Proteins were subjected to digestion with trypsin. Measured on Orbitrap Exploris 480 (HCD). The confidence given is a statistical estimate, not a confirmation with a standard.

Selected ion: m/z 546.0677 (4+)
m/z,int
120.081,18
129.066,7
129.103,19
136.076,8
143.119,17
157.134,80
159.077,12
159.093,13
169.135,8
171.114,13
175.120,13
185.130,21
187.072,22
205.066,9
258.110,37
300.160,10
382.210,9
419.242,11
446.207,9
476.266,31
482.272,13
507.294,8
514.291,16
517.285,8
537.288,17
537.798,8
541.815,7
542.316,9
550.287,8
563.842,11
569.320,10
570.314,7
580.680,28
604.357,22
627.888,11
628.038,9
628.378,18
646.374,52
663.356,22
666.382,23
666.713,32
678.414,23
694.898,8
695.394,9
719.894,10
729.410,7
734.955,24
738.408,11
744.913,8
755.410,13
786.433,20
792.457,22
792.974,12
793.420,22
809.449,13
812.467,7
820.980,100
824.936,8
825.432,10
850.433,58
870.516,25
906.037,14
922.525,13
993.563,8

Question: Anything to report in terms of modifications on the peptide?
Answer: The answer is no.

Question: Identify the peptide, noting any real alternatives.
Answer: AIDAAVGDLTKISGQRPIVTR
Reliability: 99%

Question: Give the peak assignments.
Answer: a2 = 157.134, y1 = 175.120, b2 = 185.130, internal-DAA = 258.110, b3 = 300.160, y9++ = 507.294, p-NH3++++ = 541.815, y10++ = 563.842, y16+++ = 580.680, y17+++ = 604.357, y11++ = 627.888, y18+++ = 628.038, y18+++ M+1 = 628.378, y19+++ = 666.382, y19+++ M+1 = 666.713, y12++ = 678.414, y13++ = 734.955, y15-NH3++ = 812.467, y15++ = 820.980, y16++ = 870.516, y17++ = 906.037
Further peaks fit a co-eluting peptide: AGLGM[+15.9949]VAGMLR, 2+, precursor 546.29. Ions: b2 = 129.066, b5 = 446.207, y4 = 476.266, y6 = 646.374, y8 = 850.433